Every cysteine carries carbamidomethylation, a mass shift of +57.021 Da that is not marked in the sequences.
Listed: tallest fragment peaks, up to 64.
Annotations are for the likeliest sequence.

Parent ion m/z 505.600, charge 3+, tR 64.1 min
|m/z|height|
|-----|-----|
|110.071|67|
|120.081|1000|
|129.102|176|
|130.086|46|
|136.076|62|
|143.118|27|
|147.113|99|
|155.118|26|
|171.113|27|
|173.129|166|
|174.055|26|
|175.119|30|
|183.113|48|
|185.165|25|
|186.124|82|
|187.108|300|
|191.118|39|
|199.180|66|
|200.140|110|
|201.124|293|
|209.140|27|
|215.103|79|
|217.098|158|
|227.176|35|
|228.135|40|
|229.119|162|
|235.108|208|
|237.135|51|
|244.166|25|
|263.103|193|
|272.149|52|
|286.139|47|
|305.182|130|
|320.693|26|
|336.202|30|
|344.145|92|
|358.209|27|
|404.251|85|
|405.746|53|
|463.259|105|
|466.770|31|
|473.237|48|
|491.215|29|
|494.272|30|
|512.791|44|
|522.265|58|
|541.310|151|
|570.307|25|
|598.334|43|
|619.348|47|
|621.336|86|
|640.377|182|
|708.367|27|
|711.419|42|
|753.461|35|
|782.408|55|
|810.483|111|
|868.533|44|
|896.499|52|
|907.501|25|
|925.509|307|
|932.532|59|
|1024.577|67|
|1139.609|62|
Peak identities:
m/z 110.071: immonium H
m/z 120.081: immonium F
m/z 129.102: y1-18
m/z 130.086: y1-17
m/z 143.118: int(GI-28)
m/z 147.113: y1
m/z 171.113: int(GI)
m/z 187.108: int(VS)
m/z 200.140: y2-18
m/z 201.124: y2-17
m/z 209.140: int(VH-28)
m/z 215.103: int(DV)
m/z 229.119: int(DI)
m/z 235.108: a2
m/z 237.135: int(VH)
m/z 263.103: b2
m/z 286.139: int(N(deam)GI)
m/z 305.182: y3
m/z 320.693: y6(2+)
m/z 336.202: int(VHV)
m/z 344.145: int(DID)
m/z 404.251: y4
m/z 405.746: y8(2+)
m/z 463.259: y9(2+)
m/z 491.215: b4
m/z 512.791: y10(2+)
m/z 541.310: y5
m/z 570.307: y11(2+)
m/z 640.377: y6
m/z 753.461: y7
m/z 810.483: y8
m/z 907.501: y9-18
m/z 925.509: y9
m/z 1024.577: y10
m/z 1139.609: y11
Hits:
1) FDIDVN(deam)GIVHVSAK: high, 99%
PTMs: deamidation on N6 | Chemical formula: C68H107N17O22 | Share of listed intensity explained: 75% | Cleavages seen: 11 of 13 | From protein: Chaperone protein DnaK (dnaK, A0A857DFR9) | Taxon: Dehalobacter restrictus | Precursor neutral mass: 1513.778 Da | Stretches of unproven order: F1-D2, S12-A13

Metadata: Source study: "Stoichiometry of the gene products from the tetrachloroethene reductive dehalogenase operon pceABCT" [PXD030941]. The biological source of the sample is Dehalobacter restrictus. The peptides come from proteins digested with trypsin. Mass spectrometer: Orbitrap Exploris 480. Fragmentation method: HCD.